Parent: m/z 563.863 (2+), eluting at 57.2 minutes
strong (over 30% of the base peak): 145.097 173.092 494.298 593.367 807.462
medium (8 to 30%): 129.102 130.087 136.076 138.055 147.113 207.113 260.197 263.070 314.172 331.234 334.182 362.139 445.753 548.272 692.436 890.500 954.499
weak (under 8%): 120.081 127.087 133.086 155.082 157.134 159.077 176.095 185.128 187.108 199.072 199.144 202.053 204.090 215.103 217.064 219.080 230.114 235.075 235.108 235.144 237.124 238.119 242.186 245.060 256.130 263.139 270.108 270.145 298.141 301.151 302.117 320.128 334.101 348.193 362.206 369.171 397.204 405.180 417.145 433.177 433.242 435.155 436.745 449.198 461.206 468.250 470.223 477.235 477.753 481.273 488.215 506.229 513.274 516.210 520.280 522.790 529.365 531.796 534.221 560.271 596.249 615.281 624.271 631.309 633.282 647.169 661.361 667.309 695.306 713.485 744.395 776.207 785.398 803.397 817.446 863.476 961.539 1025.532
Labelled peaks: none
What it could be: none found
Precursor neutral mass: 1125.711 Da

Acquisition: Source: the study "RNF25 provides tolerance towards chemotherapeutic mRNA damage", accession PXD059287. The sample material stems from Homo sapiens. The sample: strain: HAP1; material: cells; dose: 5 µM; time: 4 hours; extract: diGly (ubiquitin remnant) peptide enrichment. Digestion enzyme: trypsin. Spectra were recorded on Q Exactive Plus using HCD fragmentation.